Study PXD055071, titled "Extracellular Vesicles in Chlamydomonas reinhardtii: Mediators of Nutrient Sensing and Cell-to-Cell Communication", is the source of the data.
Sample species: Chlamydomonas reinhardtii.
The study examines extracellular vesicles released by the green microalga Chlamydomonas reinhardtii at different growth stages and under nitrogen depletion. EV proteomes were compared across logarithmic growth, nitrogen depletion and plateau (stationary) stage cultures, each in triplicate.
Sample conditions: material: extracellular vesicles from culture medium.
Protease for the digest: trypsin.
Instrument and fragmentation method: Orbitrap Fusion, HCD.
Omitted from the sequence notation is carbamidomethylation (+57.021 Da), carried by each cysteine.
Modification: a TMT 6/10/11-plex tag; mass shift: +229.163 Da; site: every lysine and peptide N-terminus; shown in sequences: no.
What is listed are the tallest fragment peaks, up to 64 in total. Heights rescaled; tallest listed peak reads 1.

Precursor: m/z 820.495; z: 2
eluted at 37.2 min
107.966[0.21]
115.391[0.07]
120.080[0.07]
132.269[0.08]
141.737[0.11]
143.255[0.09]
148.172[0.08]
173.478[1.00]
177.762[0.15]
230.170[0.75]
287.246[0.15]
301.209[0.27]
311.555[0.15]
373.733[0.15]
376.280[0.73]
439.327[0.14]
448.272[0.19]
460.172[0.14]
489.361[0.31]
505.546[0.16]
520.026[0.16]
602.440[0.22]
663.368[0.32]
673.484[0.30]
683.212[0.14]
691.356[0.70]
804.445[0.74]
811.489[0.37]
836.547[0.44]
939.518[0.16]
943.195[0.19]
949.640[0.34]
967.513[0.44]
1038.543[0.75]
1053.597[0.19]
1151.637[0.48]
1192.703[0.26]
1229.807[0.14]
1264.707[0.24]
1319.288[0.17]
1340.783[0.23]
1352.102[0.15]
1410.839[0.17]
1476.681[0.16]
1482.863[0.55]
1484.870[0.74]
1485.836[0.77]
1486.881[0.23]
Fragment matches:
  376.28 y1 +K
  489.36 y2 +L
  602.44 y3 +L
  673.48 y4 +A
  836.55 y5 +Y
  949.64 y6 +L
  1192.70 y8 +NE
  301.21 b1 +A
  448.27 b2 +F
  691.36 b4 +NE
  804.45 b5 +L
  967.51 b6 +Y
  1038.54 b7 +A
  1151.64 b8 +L
  1264.71 b9 +L
  663.37 a4
  939.52 a6
  811.49 precursor-H2O++
  120.08 F immonium
  230.17 cleaved tag
Top candidate: AFNELYALLK (99%)
Chemical formula: C73[13C]8H128N14[15N]2O19 | Calculated mass: 1638.9751 Da | Bond coverage: 8 of 9 | Protein match: non-specific serine/threonine protein kinase (CHLRE_05g232750v5, Q6UPR2) | Protein positions: 472-481 | Species: Chlamydomonas reinhardtii | Observed mass: 1638.975 Da